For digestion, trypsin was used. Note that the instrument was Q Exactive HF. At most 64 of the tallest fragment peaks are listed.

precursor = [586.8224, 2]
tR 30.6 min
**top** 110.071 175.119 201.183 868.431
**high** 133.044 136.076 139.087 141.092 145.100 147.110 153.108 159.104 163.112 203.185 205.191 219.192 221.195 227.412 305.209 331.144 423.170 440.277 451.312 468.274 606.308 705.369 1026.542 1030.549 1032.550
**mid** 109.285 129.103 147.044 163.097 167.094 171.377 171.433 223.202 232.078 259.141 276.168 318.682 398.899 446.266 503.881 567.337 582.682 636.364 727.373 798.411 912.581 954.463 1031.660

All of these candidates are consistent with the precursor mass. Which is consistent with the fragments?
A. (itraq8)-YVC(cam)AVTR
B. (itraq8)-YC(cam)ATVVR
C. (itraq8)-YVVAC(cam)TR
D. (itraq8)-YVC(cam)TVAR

Chosen: A ((itraq8)-YVC(cam)AVTR).

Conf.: 0.98
Fragment matches: {"imm C(cam)": 133.044, "imm Y": 136.076, "y(1)": 175.119, "y(2)-NH3": 259.141, "y(2)": 276.168, "cleaved tag": 305.209, "VC(cam)A internal": 331.144, "a(1)": 440.277, "y(4)": 446.266, "b(1)": 468.274, "b(2)": 567.337, "y(5)": 606.308, "y(6)": 705.369, "b(3)": 727.373, "b(4)": 798.411}